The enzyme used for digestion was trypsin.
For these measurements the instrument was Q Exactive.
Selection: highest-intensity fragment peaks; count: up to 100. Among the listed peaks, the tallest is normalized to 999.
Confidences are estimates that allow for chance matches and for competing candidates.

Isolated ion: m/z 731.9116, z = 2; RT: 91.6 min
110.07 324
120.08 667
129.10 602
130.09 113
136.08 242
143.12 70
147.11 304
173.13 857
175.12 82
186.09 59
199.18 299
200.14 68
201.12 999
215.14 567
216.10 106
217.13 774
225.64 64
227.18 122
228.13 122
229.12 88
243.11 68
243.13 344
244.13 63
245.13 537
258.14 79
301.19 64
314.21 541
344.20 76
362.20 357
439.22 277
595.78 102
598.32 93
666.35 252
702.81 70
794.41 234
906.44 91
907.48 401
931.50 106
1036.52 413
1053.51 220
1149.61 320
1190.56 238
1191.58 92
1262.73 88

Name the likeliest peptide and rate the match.
* SLLLELQNIYEK, probability 99%

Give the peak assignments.
mz,ion
201.12,b2
173.13,a2
129.10,y1-H2O
215.14,internal-LE-CO
314.21,b3
1036.52,y8
907.48,y7
243.13,internal-LE
1149.61,y9
147.11,y1
199.18,internal-LL-CO
439.22,y3
666.35,y5
136.08,Y immonium
794.41,y6
228.13,internal-NI
227.18,internal-LL
130.09,y1-NH3
258.14,y2-H2O
200.14,internal-NI-CO
243.11,internal-QN

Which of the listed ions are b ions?
b2 and b3.

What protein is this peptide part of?
TOG domain-containing protein (LOC101248933, A0A3Q7F8F8), residues 271 to 282.